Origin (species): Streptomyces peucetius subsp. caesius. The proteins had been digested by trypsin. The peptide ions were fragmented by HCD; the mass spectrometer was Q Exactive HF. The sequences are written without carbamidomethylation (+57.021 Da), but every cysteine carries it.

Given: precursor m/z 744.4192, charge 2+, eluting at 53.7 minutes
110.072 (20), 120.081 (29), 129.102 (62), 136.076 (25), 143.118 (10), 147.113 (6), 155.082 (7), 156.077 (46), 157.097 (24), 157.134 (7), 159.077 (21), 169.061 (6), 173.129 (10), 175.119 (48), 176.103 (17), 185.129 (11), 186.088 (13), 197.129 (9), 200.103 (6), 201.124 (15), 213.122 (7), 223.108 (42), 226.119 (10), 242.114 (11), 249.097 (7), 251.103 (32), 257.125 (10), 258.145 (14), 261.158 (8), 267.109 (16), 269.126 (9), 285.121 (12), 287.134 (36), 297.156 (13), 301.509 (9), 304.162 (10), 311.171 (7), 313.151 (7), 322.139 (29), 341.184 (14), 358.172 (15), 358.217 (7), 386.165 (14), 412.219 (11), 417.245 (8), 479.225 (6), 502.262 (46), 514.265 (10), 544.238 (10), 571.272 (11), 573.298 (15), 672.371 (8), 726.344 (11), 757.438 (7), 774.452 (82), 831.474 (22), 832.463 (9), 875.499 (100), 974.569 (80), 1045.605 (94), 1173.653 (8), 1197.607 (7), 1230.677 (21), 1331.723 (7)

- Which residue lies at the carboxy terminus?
  Arginine [R].

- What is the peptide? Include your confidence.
  GVTGQAVTPFLLER
Assignment confidence: very high
Alternatives: none in contention

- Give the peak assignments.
  imm(F): 120.08
a2: 129.10
b2: 157.10
internal-TG: 159.08
internal-VT-CO: 173.13
y1: 175.12
internal-GQ: 186.09
internal-QA: 200.10
internal-VT: 201.12
internal-GQA: 257.13
b3: 258.15
y2-NH3: 287.13
b4-H2O: 297.16
y2: 304.16
internal-TGQA: 358.17
y3: 417.25
b6: 514.27
y6: 774.45
y7: 875.50
y8: 974.57
y9: 1045.61
y11: 1230.68
y12: 1331.72
Likely co-fragmented peptide: SYALLDENKYTFIVAPGSNK, 3+, precursor 744.05. Ions: y1 147.11, b2 251.10, y2 261.16, b3 322.14, y5 502.26, y6 573.30, y7 672.37